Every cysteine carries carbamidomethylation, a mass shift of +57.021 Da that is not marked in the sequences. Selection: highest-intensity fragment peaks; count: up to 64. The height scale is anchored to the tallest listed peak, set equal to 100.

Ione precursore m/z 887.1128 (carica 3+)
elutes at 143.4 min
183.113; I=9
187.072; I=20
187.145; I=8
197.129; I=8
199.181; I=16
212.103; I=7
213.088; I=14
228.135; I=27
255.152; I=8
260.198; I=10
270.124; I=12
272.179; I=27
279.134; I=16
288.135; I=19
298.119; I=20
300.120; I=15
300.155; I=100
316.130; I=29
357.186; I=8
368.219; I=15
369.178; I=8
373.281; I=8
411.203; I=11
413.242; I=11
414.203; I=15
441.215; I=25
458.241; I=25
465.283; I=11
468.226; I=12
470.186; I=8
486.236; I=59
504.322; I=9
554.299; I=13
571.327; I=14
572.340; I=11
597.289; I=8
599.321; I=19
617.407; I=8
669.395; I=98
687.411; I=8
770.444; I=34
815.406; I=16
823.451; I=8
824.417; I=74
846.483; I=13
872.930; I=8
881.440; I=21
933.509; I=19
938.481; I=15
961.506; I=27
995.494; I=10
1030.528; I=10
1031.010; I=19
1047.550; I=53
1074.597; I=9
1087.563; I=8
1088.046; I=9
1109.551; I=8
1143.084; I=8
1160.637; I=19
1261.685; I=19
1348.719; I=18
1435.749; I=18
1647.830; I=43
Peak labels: 187.072 internal-GE, 212.103 internal-NP, 213.088 internal-PD, 228.135 internal-IN, 288.135 internal-EW-CO, 298.119 internal-EW-H2O, 300.120 internal-PDS, 300.155 b3, 316.130 internal-EW, 413.242 internal-IGEI, 414.203 internal-GEIN, 458.241 a4, 468.226 b4-H2O, 486.236 b4, 571.327 a5, 572.340 y5, 599.321 b5, 669.395 y6, 770.444 y7, 815.406 y15-H2O++, 824.417 y15++, 872.930 y16-NH3++, 881.440 y16++, 933.509 y8, 995.494 b9-NH3, 1030.528 y9-NH3, 1031.010 y19++, 1047.550 y9, 1087.563 y20++, 1160.637 y10, 1261.685 y11, 1348.719 y12, 1435.749 y13, 1647.830 y15
Assignment: GLEWIGEINPDSSTINYTPSLKD[Dehydrated]K
Chance of being right: 0.45
Other possibilities: GLEWIGEINPDSSTINYTPS[Dehydrated]LKDK, 0.40
Positional isomers that this scan does not fully resolve.
Neutral mass: 2658.317 Da

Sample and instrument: Cleaved with trypsin. For these measurements the instrument was Q Exactive HF and fragmentation was done by HCD.